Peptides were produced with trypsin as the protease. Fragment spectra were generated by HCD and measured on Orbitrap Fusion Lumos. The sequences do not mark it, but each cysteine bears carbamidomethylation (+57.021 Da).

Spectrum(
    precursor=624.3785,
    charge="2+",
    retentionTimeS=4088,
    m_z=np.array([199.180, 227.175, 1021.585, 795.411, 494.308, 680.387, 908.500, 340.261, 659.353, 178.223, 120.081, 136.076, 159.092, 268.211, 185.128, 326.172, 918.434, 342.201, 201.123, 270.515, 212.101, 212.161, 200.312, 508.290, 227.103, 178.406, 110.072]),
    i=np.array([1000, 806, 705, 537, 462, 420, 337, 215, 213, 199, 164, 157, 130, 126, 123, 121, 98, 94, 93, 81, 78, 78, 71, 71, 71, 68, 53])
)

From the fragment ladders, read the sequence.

With a charge of 2+, the precursor at m/z 624.3785 amounts to 1246.742 Da as a neutral molecule.

Take water plus a proton (19.018) as the start and read the y series from the C-terminus:
y? 268.211: +249.193 = an unresolved gap
y? 494.308: +226.097 = a gap that may be E + P (this step gives no order)
y? 680.387: +186.079 = W
y? 795.411: +115.024 = D
y? 908.500: +113.089 = L/I
y? 1021.585: +113.085 = L/I
Last y ion to whole peptide (MH+): 226.16 = perhaps L/I + L/I

The b series is read from the N-terminus and starts from a proton (1.007):
b2 227.175: +226.168 = perhaps L/I + L/I
b3 340.261: +113.086 = L/I

So far the sequence reads {226.168}LLDW{226.097}{249.193}, with masses in place of the unread parts. Leu and Ile weigh the same, so both are written L.

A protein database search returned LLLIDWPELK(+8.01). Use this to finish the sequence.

226.168 Da is LL, whose residues add up to 226.168.
226.097 Da is PE, whose residues add up to 226.095.
249.193 Da is LK(+8.01), whose residues add up to 249.193.
Its calculated mass is 1246.742 Da, and the precursor gives 1246.742.

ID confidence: firm, 99%
What each peak is: 199.180 a2+ | 227.175 b2+ | 1021.585 y8+ | 795.411 y6+ | 494.308 y4+ | 680.387 y5+ | 908.500 y7+ | 340.261 b3+ | 159.092 W immonium | 268.211 y2+ | 342.201 LID internal | 227.103 PE internal